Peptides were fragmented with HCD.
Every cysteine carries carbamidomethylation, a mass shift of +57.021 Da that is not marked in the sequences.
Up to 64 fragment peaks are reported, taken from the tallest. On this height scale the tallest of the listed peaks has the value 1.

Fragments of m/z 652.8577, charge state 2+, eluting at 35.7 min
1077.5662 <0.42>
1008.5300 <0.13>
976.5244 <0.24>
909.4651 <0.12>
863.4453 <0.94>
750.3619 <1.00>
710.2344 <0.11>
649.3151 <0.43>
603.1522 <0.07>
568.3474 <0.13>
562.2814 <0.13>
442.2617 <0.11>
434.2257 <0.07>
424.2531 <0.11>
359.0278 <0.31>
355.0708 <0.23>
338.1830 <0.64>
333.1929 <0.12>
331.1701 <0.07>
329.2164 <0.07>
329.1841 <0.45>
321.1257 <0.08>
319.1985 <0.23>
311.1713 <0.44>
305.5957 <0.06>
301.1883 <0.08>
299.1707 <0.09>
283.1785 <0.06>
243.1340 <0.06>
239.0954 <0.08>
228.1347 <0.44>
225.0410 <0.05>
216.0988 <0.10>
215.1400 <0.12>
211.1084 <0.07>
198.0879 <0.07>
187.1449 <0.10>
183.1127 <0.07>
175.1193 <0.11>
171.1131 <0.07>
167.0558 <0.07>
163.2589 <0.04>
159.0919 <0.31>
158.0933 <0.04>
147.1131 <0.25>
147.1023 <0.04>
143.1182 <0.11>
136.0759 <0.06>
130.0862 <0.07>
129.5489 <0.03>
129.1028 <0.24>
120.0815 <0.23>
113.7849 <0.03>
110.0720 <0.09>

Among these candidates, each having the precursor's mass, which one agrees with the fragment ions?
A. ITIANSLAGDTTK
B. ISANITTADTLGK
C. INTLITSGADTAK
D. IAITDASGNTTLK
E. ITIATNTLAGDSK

C fits best. The b and y ion matches total 2 for A, 1 for B, 12 for C, 1 for D and 2 for E.

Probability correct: 99%
Assigned peaks:
- y8, 750.36
- y9, 863.45
- b3, 329.18
- b2, 228.13
- b3-H2O, 311.17
- y7, 649.32
- y11, 1077.57
- y1, 147.11
- y10, 976.52
- y1-H2O, 129.10
- y3, 319.20
- y6, 562.28
- int TL, 215.14
- b4, 442.26
- b4-H2O, 424.25
- int NT, 216.10
- int TL-CO, 187.14
- a3, 301.19
- b2-NH3, 211.11
- y4, 434.23
- y1-NH3, 130.09
- int NT-H2O, 198.09